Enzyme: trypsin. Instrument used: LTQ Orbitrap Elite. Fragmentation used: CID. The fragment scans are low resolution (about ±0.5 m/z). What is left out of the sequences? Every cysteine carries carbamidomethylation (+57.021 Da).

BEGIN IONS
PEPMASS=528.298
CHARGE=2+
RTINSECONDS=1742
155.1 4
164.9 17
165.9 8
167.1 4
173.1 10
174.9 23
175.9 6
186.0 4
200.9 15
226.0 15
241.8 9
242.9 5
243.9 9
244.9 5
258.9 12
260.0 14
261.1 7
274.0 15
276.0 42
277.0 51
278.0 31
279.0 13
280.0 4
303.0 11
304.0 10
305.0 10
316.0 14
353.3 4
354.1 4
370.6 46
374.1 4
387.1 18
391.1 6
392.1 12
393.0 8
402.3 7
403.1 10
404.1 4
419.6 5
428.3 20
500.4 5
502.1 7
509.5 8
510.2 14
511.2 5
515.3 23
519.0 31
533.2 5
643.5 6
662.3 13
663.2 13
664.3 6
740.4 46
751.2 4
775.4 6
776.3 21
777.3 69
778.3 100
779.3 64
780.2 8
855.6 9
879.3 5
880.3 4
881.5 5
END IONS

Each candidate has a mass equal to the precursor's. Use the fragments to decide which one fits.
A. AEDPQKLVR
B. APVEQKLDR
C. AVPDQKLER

Choose A, AEDPQKLVR.

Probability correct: 99%
Annotated peaks:
173.1 → a2
174.9 → y1
200.9 → b2
274.0 → y2
316.0 → b3
370.6 → y6 2+
387.1 → y3
428.3 → y7 2+
515.3 → y4
519.0 → p-H2O 2+
740.4 → y6